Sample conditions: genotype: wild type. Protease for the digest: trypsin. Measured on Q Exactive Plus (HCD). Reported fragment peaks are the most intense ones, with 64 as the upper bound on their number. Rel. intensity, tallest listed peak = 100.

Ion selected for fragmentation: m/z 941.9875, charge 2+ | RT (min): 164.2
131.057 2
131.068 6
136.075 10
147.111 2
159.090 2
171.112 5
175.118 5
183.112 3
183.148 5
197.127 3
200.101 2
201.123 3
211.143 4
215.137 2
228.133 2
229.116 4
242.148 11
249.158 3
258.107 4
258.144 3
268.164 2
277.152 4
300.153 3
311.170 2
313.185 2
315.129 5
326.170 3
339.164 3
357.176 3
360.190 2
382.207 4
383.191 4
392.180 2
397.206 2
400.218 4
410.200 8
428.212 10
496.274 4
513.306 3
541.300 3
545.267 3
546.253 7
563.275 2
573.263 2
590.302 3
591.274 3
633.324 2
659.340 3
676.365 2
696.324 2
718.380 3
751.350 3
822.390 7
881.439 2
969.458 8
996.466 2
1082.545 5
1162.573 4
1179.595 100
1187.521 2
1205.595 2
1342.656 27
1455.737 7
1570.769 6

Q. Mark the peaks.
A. {"y1 +R": 175.118, "y6": 751.350, "y7 +A": 822.390, "y8 +F": 969.458, "y9 +L": 1082.545, "y10 +P": 1179.595, "y10²⁺": 590.302, "y11 +Y": 1342.656, "y12 +L": 1455.737, "y13 +D": 1570.769, "b2 +LG": 171.112, "b3 +A": 242.148, "b4 +A": 313.185, "b5 +D": 428.212, "b6 +L": 541.300, "y10-NH3": 1162.573, "b5-H2O": 410.200, "a5": 400.218, "internal PL-CO": 183.148, "internal LT-H2O": 197.127, "internal GAA": 200.101, "internal DL-CO": 201.123, "internal PL": 211.143, "internal LT": 215.137, "internal DL": 229.116, "internal LY-CO": 249.158, "internal AAD": 258.107, "internal LY": 277.152, "internal ADL": 300.153, "internal GAAD": 315.129, "internal DLY": 392.180, "Y immonium": 136.075}

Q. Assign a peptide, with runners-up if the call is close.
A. LGAADLYPLFAC[Carbamidomethyl]MLTAR
ID confidence: probable, 90%
Alternative assignments: -

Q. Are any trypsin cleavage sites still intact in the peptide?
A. None present.

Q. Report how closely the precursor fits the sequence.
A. Referenced to the computed m/z of 941.9813, the error is +6.5 ppm.

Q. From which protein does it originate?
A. AarF domain-containing protein kinase 1 (Adck1, Q9D0L4), residues 368 to 384.